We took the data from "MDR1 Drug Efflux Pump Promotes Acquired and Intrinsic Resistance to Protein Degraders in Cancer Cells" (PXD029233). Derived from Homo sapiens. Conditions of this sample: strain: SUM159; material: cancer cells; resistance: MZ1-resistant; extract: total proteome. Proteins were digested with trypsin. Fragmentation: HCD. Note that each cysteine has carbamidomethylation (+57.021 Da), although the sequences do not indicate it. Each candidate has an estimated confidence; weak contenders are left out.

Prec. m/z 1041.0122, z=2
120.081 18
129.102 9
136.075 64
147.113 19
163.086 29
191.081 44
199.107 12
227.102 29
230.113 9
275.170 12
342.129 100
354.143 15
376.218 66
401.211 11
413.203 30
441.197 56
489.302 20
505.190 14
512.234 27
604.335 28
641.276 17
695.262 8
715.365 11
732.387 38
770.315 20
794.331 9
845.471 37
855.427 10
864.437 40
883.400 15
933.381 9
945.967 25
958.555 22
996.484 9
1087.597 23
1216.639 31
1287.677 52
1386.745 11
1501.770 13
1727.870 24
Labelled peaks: {"147.11": "y1", "275.17": "y2", "376.22": "y3", "489.30": "y4", "732.39": "y6", "845.47": "y7", "958.56": "y8", "1087.60": "y9", "1216.64": "y10", "1287.68": "y11", "1386.75": "y12", "1501.77": "y13", "1727.87": "y15", "864.44": "y15++", "945.97": "y16++", "191.08": "b1", "354.14": "b2", "695.26": "b5", "794.33": "b6", "129.10": "y1-H2O", "715.37": "y6-NH3", "855.43": "y15-H2O++", "163.09": "a1", "199.11": "internal PE-CO", "227.10": "internal PE", "230.11": "internal TQ", "342.13": "internal PED", "441.20": "internal PEDV", "505.19": "internal YPED", "512.23": "internal PEDVA", "641.28": "internal PEDVAE", "120.08": "F immonium", "136.08": "Y immonium"}
Leading candidate: [Carbamyl]-FYPEDVAEELIQDITQK
Estimated probability: 80%